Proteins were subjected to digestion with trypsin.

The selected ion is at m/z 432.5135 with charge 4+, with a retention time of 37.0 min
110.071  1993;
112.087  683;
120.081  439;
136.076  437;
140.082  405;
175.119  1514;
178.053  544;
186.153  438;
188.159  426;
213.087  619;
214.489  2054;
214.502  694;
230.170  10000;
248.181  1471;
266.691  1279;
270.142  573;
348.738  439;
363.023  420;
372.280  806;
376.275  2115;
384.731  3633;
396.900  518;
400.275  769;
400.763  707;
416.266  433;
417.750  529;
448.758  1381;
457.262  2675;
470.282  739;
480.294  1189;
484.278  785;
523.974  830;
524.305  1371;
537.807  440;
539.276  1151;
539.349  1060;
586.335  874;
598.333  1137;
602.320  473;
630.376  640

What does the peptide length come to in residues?
Peptide length = 11 residues.

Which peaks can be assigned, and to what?
112.087 (R-NH3 immonium); 230.170 (cleaved tag); 266.691 (y2++); 372.280 (a2+); 376.275 (y1+); 384.731 (b5++); 400.275 (b2+); 416.266 (y5++); 448.758 (b6++); 480.294 (y6++); 484.278 (b7++); 537.807 (y7++); 539.349 (b3-NH3+); 586.335 (y8++); 598.333 (b9++); 630.376 (y3-NH3+)

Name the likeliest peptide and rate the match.
- [+229.1629]-GIRPDQALDRK[+229.1629]: 0.99

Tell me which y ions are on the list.
y1, y2, y5, y6, y7 and y8.